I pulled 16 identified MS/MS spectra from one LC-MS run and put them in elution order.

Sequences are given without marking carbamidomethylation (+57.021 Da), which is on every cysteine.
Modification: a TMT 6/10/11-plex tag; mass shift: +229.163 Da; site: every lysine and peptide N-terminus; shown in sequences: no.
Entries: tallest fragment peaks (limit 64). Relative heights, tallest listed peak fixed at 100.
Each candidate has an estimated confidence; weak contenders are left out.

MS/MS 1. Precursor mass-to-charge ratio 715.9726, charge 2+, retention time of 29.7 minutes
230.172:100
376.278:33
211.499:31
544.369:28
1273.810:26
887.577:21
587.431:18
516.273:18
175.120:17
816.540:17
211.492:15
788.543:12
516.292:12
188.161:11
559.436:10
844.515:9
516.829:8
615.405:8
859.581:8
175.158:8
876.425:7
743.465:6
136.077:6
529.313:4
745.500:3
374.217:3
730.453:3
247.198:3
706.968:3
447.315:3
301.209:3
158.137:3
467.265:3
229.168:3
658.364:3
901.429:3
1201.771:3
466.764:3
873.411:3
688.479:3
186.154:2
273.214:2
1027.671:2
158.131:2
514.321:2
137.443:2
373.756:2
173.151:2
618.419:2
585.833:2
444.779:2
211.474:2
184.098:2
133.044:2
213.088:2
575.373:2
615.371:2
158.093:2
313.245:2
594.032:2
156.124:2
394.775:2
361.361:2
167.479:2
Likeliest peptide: KTGAAPAK
Conf.: 0.90
Explained intensity: 53%; Order not shown by the fragments: none
Fragment ions: 230.172 intact tag, 376.278 y1, 447.315 y2, 544.369 y3, 559.436 a1, 587.431 b1, 615.405 y4, 688.479 b2, 706.968 parent-H2O^2+, 743.465 y6, 745.500 b3, 788.543 a4, 816.540 b4, 844.515 y7, 859.581 a5, 887.577 b5

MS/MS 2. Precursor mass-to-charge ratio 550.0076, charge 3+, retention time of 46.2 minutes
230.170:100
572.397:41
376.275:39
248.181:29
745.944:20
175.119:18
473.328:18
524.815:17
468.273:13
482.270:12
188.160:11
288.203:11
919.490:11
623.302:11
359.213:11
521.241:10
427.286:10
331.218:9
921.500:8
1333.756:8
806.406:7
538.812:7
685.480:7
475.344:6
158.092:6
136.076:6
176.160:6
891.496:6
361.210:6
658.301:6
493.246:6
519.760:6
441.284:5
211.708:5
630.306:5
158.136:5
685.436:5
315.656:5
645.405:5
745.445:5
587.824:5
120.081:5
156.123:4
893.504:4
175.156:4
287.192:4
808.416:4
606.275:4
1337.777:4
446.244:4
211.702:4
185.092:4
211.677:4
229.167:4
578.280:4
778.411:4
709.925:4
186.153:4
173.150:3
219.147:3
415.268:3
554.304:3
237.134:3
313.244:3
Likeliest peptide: ESCKLPVK
Conf.: 0.99
Explained intensity: 40%; Order not shown by the fragments: none
Fragment ions: 230.170 intact tag, 331.218 a1, 359.213 b1, 376.275 y1, 446.244 b2, 475.344 y2, 482.270 b4^2+, 538.812 b5^2+, 572.397 y3, 578.280 a3, 606.275 b3, 645.405 y7^2+, 685.480 y4

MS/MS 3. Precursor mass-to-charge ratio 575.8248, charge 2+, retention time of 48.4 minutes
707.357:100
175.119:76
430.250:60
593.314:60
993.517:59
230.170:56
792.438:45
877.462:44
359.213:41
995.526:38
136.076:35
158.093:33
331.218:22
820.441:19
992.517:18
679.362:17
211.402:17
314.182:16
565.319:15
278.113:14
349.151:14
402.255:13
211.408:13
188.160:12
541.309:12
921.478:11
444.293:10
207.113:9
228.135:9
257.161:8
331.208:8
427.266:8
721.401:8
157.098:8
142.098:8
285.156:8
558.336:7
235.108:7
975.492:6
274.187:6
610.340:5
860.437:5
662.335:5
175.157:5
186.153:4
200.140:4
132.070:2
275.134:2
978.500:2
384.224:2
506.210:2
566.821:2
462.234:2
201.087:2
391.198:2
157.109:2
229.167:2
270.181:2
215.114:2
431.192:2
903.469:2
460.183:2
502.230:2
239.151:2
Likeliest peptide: EAYNLGVR
Conf.: 0.99
Explained intensity: 78%; Order not shown by the fragments: none
Fragment ions: 136.076 imm(Y), 157.098 GV internal, 157.109 y1-H2O, 158.093 y1-NH3, 175.119 y1, 200.140 NL-CO internal, 207.113 AY-CO internal, 228.135 NL internal, 230.170 intact tag, 235.108 AY internal, 257.161 y2-NH3, 270.181 LGV internal, 274.187 y2, 278.113 YN internal, 285.156 NLG internal, 314.182 y3-NH3, 331.208 y3, 331.218 a1, 349.151 AYN internal, 359.213 b1, 384.224 NLGV internal, 391.198 YNL internal, 402.255 a2, 427.266 y4-NH3, 430.250 b2, 444.293 y4, 462.234 AYNL internal, 541.309 y5-NH3, 558.336 y5, 565.319 a3, 566.821 parent-H2O^2+, 593.314 b3, 679.362 a4, 707.357 b4, 721.401 y6, 792.438 y7, 820.441 b5, 860.437 b6-NH3, 877.462 b6

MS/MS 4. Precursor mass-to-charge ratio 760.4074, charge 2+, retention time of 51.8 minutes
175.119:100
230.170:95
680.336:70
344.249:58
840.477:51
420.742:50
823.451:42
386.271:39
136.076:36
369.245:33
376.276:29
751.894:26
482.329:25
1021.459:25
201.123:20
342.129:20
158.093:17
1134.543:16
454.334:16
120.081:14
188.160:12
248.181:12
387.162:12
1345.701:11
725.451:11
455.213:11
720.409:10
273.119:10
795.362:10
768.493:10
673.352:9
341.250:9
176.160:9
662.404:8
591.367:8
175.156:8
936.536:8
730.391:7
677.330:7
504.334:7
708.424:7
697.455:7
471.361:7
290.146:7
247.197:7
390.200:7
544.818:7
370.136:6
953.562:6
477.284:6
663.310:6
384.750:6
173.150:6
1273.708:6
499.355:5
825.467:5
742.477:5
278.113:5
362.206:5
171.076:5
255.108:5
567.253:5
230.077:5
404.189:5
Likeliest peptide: RLPEDLYNDR
Conf.: 0.99
Explained intensity: 69%; Order not shown by the fragments: P3-E4
Fragment ions: 136.076 imm(Y), 158.093 y1-NH3, 175.119 y1, 230.077 ND internal, 230.170 intact tag, 273.119 y2-NH3, 278.113 YN internal, 290.146 y2, 342.129 PED internal, 386.271 b1, 387.162 y3-NH3, 404.189 y3, 420.742 b5^2+, 455.213 LPED internal, 471.361 a2, 477.284 b6^2+, 482.329 b2-NH3, 499.355 b2, 567.253 y4, 663.310 y5-NH3, 673.352 b9^2+, 680.336 y5, 697.455 a4, 708.424 b4-NH3, 725.451 b4, 751.894 parent-NH3^2+, 795.362 y6, 823.451 b5-NH3, 840.477 b5, 936.536 b6-NH3, 953.562 b6, 1021.459 y8, 1134.543 y9, 1345.701 b9

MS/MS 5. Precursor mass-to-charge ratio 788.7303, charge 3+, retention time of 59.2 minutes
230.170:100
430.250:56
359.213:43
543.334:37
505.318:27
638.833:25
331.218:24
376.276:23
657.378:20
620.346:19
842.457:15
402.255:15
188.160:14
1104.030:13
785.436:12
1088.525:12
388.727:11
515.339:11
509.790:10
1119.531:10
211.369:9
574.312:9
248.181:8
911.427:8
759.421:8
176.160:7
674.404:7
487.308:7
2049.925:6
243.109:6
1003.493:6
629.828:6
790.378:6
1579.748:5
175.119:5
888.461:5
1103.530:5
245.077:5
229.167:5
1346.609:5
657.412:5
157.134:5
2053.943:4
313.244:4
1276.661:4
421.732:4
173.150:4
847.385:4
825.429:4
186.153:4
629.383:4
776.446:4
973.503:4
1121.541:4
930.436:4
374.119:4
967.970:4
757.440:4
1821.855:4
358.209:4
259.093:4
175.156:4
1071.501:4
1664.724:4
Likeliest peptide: EAINQGMDEELERDEK
Conf.: 0.99
Explained intensity: 81%; Order not shown by the fragments: L11-E12
Fragment ions: 230.170 intact tag, 243.109 NQ internal, 245.077 DE internal, 259.093 EE internal, 331.218 a1, 359.213 b1, 374.119 DEE internal, 376.276 y1, 388.727 y4^2+, 402.255 a2, 430.250 b2, 487.308 y2-H2O, 505.318 y2, 509.790 y6^2+, 515.339 a3, 543.334 b3, 574.312 y7^2+, 620.346 y3, 629.383 a4, 629.828 y8-H2O^2+, 638.833 y8^2+, 657.378 b4, 757.440 a5, 759.421 y4-NH3, 776.446 y4, 785.436 b5, 790.378 y11^2+, 825.429 b6-NH3, 842.457 b6, 888.461 y5-NH3, 911.427 y13^2+, 930.436 b14^2+, 967.970 y14^2+, 973.503 b7, 1003.493 y15^2+, 1071.501 b8-NH3, 1088.525 b8, 1276.661 y8, 1346.609 b10, 1579.748 y11, 1821.855 y13

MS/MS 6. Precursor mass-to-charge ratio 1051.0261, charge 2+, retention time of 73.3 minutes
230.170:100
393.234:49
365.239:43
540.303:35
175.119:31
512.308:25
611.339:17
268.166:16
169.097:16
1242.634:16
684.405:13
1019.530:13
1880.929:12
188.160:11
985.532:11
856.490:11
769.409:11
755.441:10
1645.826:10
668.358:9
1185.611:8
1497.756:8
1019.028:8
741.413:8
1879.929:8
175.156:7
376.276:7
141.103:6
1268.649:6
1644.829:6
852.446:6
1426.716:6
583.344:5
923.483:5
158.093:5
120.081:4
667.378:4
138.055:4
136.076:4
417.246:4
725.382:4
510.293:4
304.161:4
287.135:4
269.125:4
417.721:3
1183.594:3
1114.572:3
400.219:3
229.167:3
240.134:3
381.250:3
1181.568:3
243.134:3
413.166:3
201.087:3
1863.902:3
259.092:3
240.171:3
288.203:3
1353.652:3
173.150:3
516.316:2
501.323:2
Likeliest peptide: YFAGTM[Oxidation]AEETAPAVLER
Conf.: 0.99
Explained intensity: 85%; Order not shown by the fragments: P12-A13
Fragment ions: 120.081 imm(F), 136.076 imm(Y), 141.103 AP-CO internal, 158.093 y1-NH3, 169.097 AP internal, 175.119 y1, 201.087 AE internal, 230.170 intact tag, 240.134 APA internal, 243.134 LE internal, 259.092 EE internal, 268.166 PAV internal, 287.135 y2-NH3, 304.161 y2, 365.239 a1, 381.250 PAVL internal, 393.234 b1, 400.219 y3-NH3, 417.246 y3, 510.293 PAVLE internal, 512.308 a2, 516.316 y4, 540.303 b2, 583.344 a3, 611.339 b3, 667.378 y6-NH3, 668.358 b4, 684.405 y6, 741.413 a5, 755.441 y7, 769.409 b5, 852.446 b6-CH4SO, 856.490 y8, 923.483 b7-CH4SO, 985.532 y9, 1019.028 parent-CH4SO^2+, 1019.530 parent-CH4SO^2+ 13C, 1114.572 y10, 1181.568 b9-CH4SO, 1185.611 y11, 1268.649 y12-CH4SO, 1353.652 b11-CH4SO, 1426.716 y14-CH4SO, 1497.756 y15-CH4SO, 1644.829 y16-CH4SO, 1645.826 y16-CH4SO 13C

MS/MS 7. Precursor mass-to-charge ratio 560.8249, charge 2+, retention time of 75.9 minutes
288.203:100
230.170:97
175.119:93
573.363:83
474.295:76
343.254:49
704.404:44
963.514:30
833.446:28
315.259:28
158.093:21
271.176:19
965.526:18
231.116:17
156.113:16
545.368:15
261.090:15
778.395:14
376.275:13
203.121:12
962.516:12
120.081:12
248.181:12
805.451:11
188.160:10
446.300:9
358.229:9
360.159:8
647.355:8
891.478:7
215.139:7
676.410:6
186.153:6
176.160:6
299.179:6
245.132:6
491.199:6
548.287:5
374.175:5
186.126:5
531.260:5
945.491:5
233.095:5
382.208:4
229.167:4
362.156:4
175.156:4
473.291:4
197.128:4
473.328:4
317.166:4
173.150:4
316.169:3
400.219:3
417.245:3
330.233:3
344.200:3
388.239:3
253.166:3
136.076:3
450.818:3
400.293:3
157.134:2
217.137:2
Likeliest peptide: LMVMEIR
Conf.: 0.99
Explained intensity: 77%; Order not shown by the fragments: none
Fragment ions: 158.093 y1-NH3, 175.119 y1, 203.121 MV-CO internal, 230.170 intact tag, 231.116 MV internal, 233.095 ME-CO internal, 261.090 ME internal, 271.176 y2-NH3, 288.203 y2, 315.259 a1, 343.254 b1, 360.159 VME internal, 362.156 MVM internal, 374.175 MEI internal, 400.219 y3-NH3, 417.245 y3, 446.300 a2, 474.295 b2, 491.199 MVME internal, 531.260 y4-NH3, 545.368 a3, 548.287 y4, 573.363 b3, 647.355 y5, 676.410 a4, 704.404 b4, 778.395 y6, 805.451 a5, 833.446 b5

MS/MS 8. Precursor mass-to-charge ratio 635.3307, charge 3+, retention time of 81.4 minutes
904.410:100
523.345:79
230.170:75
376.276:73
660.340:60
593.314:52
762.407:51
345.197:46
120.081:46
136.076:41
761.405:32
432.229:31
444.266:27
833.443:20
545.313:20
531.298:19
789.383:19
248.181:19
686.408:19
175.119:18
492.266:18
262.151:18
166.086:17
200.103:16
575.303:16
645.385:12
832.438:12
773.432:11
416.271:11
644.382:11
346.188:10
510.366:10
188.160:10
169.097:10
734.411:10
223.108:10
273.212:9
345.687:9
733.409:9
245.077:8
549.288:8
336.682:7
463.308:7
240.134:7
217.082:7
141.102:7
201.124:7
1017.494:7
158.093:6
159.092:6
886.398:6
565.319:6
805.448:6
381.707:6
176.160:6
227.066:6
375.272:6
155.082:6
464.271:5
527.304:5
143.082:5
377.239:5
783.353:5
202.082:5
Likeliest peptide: DVTDEDLNSYFK
Conf.: 0.99
Explained intensity: 54%; Order not shown by the fragments: N8-S9
Fragment ions: 120.081 imm(F), 136.076 imm(Y), 201.124 VT internal, 202.082 NS internal, 217.082 TD internal, 227.066 DE-H2O internal, 230.170 intact tag, 245.077 DE internal, 345.197 b1, 376.276 y1, 416.271 a2, 444.266 b2, 523.345 y2, 527.304 b3-H2O, 545.313 b3, 660.340 b4, 686.408 y3, 789.383 b5, 886.398 b6-H2O, 904.410 b6, 1017.494 b7

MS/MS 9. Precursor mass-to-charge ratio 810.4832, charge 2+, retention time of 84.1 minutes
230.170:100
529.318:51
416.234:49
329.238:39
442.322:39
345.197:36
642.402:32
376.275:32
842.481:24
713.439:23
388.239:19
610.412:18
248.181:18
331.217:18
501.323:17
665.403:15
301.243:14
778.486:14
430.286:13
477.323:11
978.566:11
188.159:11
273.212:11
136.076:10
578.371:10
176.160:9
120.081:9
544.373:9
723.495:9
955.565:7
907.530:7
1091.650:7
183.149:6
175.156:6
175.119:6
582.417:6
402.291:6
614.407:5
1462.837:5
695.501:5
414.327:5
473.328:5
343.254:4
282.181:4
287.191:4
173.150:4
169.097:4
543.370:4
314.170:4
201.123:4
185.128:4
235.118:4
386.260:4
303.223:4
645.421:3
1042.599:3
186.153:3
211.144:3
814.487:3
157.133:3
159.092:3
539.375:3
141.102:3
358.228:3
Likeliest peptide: DALLAELSTTK
Conf.: 0.99
Explained intensity: 59%; Order not shown by the fragments: none
Fragment ions: 157.133 AL-CO internal, 185.128 AL internal, 201.123 LS internal, 230.170 intact tag, 314.170 LAE internal, 345.197 b1, 376.275 y1, 388.239 a2, 416.234 b2, 477.323 y2, 501.323 a3, 529.318 b3, 578.371 y3, 614.407 a4, 642.402 b4, 665.403 y4, 713.439 b5, 778.486 y5, 814.487 a6, 842.481 b6, 907.530 y6, 955.565 b7, 978.566 y7, 1042.599 b8, 1091.650 y8

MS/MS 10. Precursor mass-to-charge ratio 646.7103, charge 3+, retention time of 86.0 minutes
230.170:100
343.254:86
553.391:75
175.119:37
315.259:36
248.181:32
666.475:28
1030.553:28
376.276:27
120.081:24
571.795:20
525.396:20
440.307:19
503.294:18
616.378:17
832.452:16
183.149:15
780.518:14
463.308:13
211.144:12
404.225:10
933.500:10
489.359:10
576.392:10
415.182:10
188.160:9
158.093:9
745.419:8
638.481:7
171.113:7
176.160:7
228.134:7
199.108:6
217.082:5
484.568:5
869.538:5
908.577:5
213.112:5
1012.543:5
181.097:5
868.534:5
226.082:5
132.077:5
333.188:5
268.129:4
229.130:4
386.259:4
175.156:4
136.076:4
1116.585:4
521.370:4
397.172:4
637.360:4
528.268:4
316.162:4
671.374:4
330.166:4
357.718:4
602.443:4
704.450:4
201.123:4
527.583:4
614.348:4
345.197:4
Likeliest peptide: LPILNQPTSEIVASAR
Conf.: 0.99
Explained intensity: 72%; Order not shown by the fragments: S14-A15
Fragment ions: 158.093 y1-NH3, 171.113 VA internal, 175.119 y1, 181.097 PT-H2O internal, 183.149 PI-CO internal, 199.108 PT internal, 211.144 PI internal, 217.082 SE internal, 228.134 LN internal, 229.130 y2-NH3, 230.170 intact tag, 315.259 a1, 316.162 y3-NH3, 330.166 SEI internal, 333.188 y3, 343.254 b1, 404.225 y4, 415.182 PTSE internal, 440.307 b2, 503.294 y5, 525.396 a3, 528.268 PTSEI internal, 553.391 b3, 616.378 y6, 638.481 a4, 666.475 b4, 745.419 y7, 780.518 b5, 832.452 y8, 908.577 b6, 933.500 y9, 1012.543 y10-H2O, 1030.553 y10

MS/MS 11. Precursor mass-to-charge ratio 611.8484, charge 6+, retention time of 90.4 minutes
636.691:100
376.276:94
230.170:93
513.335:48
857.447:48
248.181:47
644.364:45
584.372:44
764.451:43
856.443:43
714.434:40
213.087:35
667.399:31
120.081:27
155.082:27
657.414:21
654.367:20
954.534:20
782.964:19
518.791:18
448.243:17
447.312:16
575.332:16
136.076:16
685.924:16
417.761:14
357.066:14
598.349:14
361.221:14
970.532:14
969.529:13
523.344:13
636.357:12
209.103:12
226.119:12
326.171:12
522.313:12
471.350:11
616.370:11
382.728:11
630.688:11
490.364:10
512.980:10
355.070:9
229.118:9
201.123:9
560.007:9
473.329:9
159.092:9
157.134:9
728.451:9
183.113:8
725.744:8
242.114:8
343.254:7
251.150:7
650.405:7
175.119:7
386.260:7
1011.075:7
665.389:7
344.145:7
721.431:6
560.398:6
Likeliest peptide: KIADALASAAGHLDDLPGALSALSDLHAHK
Conf.: 0.90
Close rivals: IKADALASAAGHLDDLPGALSALSDLHAHK, probability 0.05
Explained intensity: 49%; Order not shown by the fragments: K1-A9, P17-G18, A19-L20, S21-A22, S24-D25
Fragment ions (first sequence): 226.119 PGA internal, 230.170 intact tag, 326.171 DLP internal, 344.145 LDD internal, 361.221 y4^2+, 376.276 y1, 417.761 y5^2+, 513.335 y2, 518.791 y7^2+, 522.313 b12^3+, 560.007 b13^3+, 575.332 y8^2+, 584.372 y3, 598.349 b14^3+, 636.691 b15^3+, 650.405 b9^2+, 654.367 y10^2+, 685.924 b10^2+, 714.434 b11^2+, 721.431 y4, 725.744 b18^3+, 782.964 b12^2+, 954.534 b15^2+, 1011.075 b16^2+
Another precursor seems to contribute: MSPVPDLVPGSFK [z=3] - 448.243 b2, 523.344 y2, 644.364 b4, 667.399 y4, 764.451 y5, 856.443 b6, 969.529 b7

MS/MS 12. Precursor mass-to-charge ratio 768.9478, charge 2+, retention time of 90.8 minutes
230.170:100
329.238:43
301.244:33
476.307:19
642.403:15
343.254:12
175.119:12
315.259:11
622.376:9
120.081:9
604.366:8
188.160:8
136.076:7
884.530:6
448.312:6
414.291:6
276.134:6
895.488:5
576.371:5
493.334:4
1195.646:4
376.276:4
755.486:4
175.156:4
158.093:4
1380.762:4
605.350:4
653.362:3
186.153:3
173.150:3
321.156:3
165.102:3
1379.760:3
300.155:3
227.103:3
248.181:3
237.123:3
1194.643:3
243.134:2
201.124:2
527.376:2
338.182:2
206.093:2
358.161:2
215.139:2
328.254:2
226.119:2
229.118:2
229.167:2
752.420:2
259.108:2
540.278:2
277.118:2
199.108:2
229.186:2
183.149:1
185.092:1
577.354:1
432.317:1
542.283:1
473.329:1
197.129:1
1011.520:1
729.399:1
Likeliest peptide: LALDIEITTYR
Conf.: 0.99
Explained intensity: 47%; Order not shown by the fragments: none
Fragment ions: 136.076 imm(Y), 158.093 y1-NH3, 175.119 y1, 230.170 intact tag, 300.155 ALD internal, 315.259 a1, 321.156 y2-NH3, 338.182 y2, 343.254 b1, 358.161 DIE internal, 414.291 b2, 527.376 b3, 540.278 y4, 642.403 b4, 653.362 y5, 755.486 b5, 884.530 b6, 895.488 y7, 1194.643 y10

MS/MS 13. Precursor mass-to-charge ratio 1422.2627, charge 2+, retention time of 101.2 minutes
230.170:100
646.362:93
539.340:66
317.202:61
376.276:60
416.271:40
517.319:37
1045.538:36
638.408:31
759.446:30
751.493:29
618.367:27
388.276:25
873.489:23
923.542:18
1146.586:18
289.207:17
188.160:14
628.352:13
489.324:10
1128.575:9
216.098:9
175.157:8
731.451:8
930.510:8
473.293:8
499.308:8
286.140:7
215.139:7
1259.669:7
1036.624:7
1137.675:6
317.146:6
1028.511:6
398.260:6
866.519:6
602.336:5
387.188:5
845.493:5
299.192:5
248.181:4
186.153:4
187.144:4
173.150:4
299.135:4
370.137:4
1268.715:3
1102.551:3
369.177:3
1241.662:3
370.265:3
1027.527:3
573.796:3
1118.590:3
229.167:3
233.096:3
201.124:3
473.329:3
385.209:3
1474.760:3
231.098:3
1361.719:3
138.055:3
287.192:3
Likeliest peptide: SVTELNGDTITNTMTLGDIVYK
Conf.: 0.99
Explained intensity: 91%; Order not shown by the fragments: T11-N12
Fragment ions: 187.144 TI-CO internal, 201.124 VT internal, 215.139 TI internal, 216.098 TN internal, 230.170 intact tag, 231.098 TE internal, 233.096 TM internal, 286.140 LGD internal, 289.207 a1, 299.135 TNT-H2O internal, 317.146 TNT internal, 317.202 b1, 376.276 y1, 385.209 GDIV internal, 387.188 GDTI internal, 388.276 a2, 398.260 b2-H2O, 416.271 b2, 489.324 a3, 499.308 b3-H2O, 517.319 b3, 539.340 y2, 618.367 a4, 628.352 b4-H2O, 638.408 y3, 646.362 b4, 731.451 a5, 751.493 y4, 759.446 b5, 845.493 a6, 866.519 y5, 873.489 b6, 923.542 y6, 930.510 b7, 1027.527 b8-H2O, 1028.511 b8-NH3, 1036.624 y7, 1045.538 b8, 1118.590 a9, 1128.575 b9-H2O, 1137.675 y8, 1146.586 b9, 1241.662 b10-H2O, 1259.669 b10, 1268.715 y9, 1474.760 b12

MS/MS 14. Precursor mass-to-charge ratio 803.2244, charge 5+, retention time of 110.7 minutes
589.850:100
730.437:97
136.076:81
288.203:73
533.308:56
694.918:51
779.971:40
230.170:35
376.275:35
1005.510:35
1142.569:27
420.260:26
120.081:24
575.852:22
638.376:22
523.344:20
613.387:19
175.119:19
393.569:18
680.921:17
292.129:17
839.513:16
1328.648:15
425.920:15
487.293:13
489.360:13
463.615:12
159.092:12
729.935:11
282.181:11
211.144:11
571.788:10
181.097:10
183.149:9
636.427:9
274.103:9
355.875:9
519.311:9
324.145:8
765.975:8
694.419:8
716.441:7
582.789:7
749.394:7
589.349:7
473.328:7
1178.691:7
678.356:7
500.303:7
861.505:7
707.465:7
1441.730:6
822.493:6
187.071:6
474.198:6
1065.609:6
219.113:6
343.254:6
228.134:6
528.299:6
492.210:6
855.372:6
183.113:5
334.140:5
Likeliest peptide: DKHPELPLAVYQVSGEFAMLWHGAQAGAFDLR
Conf.: 0.99
Explained intensity: 78%; Order not shown by the fragments: D1-H3, P4-E5, Q12-M19, G23-Q25, G27-D30
Fragment ions: 120.081 imm(F), 136.076 imm(Y), 159.092 imm(W), 175.119 y1, 183.149 LP-CO internal, 187.071 GE internal, 211.144 LP internal, 219.113 FA internal, 228.134 QV internal, 230.170 intact tag, 274.103 SGE internal, 282.181 PLA internal, 288.203 y2, 292.129 YQ internal, 324.145 WH internal, 334.140 GEF internal, 355.875 b5^3+, 393.569 b6^3+, 420.260 b3^2+, 425.920 b7^3+, 463.615 b8^3+, 487.293 b9^3+, 533.308 b5^2+, 571.788 y11^2+, 589.850 b6^2+, 638.376 b7^2+, 678.356 y6, 694.918 b8^2+, 730.437 b9^2+, 749.394 y7, 779.971 b10^2+, 822.493 b3-NH3, 839.513 b3, 861.505 b11^2+, 1005.510 y10, 1065.609 b5, 1142.569 y11, 1178.691 b6, 1328.648 y12, 1441.730 y13

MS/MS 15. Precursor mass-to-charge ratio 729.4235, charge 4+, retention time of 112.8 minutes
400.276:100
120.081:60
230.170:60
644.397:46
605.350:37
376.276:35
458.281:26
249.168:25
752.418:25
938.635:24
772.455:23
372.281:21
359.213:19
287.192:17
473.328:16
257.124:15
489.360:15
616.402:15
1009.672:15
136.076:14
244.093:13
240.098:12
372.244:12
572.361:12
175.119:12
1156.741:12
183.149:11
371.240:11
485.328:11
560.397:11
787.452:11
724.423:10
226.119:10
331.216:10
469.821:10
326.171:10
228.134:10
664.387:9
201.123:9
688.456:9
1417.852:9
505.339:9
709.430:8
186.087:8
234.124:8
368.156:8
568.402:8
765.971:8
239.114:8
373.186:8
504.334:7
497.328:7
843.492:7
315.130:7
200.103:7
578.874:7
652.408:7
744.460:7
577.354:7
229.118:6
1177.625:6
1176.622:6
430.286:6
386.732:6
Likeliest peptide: GLPFQANAQDIINFFAPLKPVR
Conf.: 0.99
Explained intensity: 59%; Order not shown by the fragments: N7-I11, P17-K19, P20-V21
Fragment ions: 120.081 imm(F), 175.119 y1, 186.087 AN internal, 200.103 QA internal, 201.123 DI-CO internal, 228.134 IN internal, 229.118 DI internal, 230.170 intact tag, 244.093 QD internal, 257.124 ANA internal, 287.192 b1, 315.130 AQD internal, 371.240 y3, 372.281 a2, 373.186 PFQ internal, 400.276 b2, 469.821 y6^2+, 497.328 b3, 505.339 y7^2+, 568.402 PLK internal, 578.874 y8^2+, 616.402 a4, 644.397 b4, 652.408 y9^2+, 709.430 y10^2+, 744.460 a5, 765.971 y11^2+, 772.455 b5, 843.492 b6, 938.635 y6, 1009.672 y7, 1156.741 y8, 1417.852 y10

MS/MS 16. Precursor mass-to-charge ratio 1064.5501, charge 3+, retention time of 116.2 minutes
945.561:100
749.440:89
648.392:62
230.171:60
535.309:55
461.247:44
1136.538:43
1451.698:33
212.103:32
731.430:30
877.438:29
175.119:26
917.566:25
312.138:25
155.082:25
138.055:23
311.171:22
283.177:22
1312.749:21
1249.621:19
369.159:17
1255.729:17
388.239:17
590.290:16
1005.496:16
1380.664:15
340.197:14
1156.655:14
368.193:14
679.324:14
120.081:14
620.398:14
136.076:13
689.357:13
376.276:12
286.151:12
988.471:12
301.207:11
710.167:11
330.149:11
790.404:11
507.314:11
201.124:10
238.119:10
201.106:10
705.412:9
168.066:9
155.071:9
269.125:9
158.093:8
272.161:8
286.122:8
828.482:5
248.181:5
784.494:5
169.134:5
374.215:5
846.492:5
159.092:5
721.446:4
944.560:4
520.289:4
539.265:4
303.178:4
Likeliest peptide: ASFITPVPGGVGPMTVAMLMQSTVESAQR
Conf.: 0.99
Explained intensity: 83%; Order not shown by the fragments: P8-G10, P13-V16
Fragment ions: 120.081 imm(F), 155.082 PG internal, 158.093 y1-NH3, 175.119 y1, 201.124 TV internal, 212.103 PGG internal, 230.171 intact tag, 272.161 TVA internal, 286.122 GPM internal, 286.151 y2-NH3, 301.207 b1, 303.178 y2, 311.171 VPGG internal, 312.138 PMT-H2O internal, 330.149 PMT internal, 368.193 PGGVG internal, 374.215 y3, 388.239 b2, 461.247 y4, 507.314 a3, 535.309 b3, 590.290 y5, 620.398 a4, 648.392 b4, 689.357 y6, 721.446 a5, 731.430 b5-H2O, 749.440 b5, 790.404 y7, 828.482 b6-H2O, 846.492 b6, 877.438 y8, 917.566 a7, 945.561 b7, 988.471 y9-NH3, 1005.496 y9, 1136.538 y10, 1156.655 b10, 1249.621 y11, 1255.729 b11, 1312.749 b12, 1380.664 y12, 1451.698 y13

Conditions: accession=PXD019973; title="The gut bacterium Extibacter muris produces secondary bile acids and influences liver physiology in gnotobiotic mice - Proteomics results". Species: Mus musculus. Mice were colonized from birth with the minimal microbiota Oligo-MM with or without Extibacter muris and fed a low-fat or high-fat diet for eight weeks. Liver proteomes were measured by TMT-labelled untargeted proteomics to assess the effect of E. muris colonization. Sample conditions: material: liver. Cleaved with trypsin. Data acquired on Q Exactive HF.